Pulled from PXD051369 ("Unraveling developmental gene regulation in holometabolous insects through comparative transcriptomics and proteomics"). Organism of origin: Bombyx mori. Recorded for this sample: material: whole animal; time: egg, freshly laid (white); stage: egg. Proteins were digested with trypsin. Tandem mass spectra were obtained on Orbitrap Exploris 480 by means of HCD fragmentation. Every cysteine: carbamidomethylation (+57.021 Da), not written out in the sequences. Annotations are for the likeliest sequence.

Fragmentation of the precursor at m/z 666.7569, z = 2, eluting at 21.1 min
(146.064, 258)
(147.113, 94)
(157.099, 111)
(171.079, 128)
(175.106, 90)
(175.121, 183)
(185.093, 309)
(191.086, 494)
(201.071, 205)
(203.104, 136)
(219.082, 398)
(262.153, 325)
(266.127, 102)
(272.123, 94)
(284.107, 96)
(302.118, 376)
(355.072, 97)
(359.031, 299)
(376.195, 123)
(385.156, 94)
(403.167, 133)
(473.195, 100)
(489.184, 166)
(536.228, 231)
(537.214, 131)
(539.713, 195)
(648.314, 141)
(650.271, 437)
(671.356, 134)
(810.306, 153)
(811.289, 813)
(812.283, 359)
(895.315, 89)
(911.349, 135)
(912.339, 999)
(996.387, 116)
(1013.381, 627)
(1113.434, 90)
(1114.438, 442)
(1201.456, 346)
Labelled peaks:
* 175.121 = y1
* 262.153 = y2
* 376.195 = y3
* 536.228 = y4
* 811.289 = y6
* 912.339 = y7
* 1013.381 = y8
* 1114.438 = y9
* 1201.456 = y10
* 219.082 = b2
* 895.315 = y7-NH3
* 201.071 = b2-H2O
* 302.118 = b3-H2O
* 403.167 = b4-H2O
* 191.086 = a2
* 185.093 = internal-TT-H2O
* 203.104 = internal-TT
Peptide call: MSTTTCN(deam)CNSR
Conf.: 0.60
Other candidates: MSTTTCNCN(deam)SR - 0.10
Measured neutral mass: 1331.499 Da